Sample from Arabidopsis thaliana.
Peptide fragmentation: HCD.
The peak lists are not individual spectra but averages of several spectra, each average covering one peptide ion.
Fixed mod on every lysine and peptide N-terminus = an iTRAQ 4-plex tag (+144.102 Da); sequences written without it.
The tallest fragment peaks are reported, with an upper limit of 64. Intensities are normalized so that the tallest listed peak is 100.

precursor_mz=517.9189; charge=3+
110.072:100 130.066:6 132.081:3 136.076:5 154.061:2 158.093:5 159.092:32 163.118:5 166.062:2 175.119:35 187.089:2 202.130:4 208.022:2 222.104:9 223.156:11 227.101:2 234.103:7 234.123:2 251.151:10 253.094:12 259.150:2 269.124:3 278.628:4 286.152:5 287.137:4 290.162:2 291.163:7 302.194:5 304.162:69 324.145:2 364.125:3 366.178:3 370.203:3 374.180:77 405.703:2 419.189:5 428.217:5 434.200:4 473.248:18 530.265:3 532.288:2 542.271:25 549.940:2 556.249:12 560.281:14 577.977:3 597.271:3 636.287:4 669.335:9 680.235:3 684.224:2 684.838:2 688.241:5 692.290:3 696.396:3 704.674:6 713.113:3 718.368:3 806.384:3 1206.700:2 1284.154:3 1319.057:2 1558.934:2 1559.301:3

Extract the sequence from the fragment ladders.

Precursor at m/z 517.9189 and 3+, hence neutral mass 1550.735 Da.

y series, reading in from the C-terminus, initial value water plus a proton (19.018):
y1 175.119: +156.101 = R
y2 304.162: +129.043 = E
y3 419.189: +115.027 = D
y4 556.249: +137.060 = H
y5 669.335: +113.086 = L/I
y6 806.384: +137.049 = H
Step from the final y ion to the whole peptide (MH+): 745.36 = a stretch of undetermined residues

b series, read from the N-terminus, beginning at a proton (1.007):
b1 202.130: +201.123 = G with the terminal +144.10
b2 259.150: +57.020 = G
b3 374.180: +115.030 = D
b4 473.248: +99.068 = V
b5 560.281: +87.033 = S

b 560.281 plus y 806.384 differs from the neutral mass plus two protons by 186.08 = W

Spectrum assigned to GGDVSWHIHDER (calc. 1550.735 Da). The ladders do not distinguish L from I.

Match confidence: 0.99
What each peak is: 110.07 = H immonium; 158.09 = y1-NH3; 159.09 = W immonium; 175.12 = y1; 202.13 = b1; 223.16 = internal HI-CO; 251.15 = internal HI; 253.09 = internal HD; 259.15 = b2; 278.63 = y4++; 286.15 = y2-H2O; 287.14 = y2-NH3; 304.16 = y2; 324.15 = internal WH; 366.18 = internal IHD; 374.18 = b3; 419.19 = y3; 473.25 = b4; 532.29 = a5; 542.27 = b5-H2O; 556.25 = y4; 560.28 = b5; 669.34 = y5; 806.38 = y6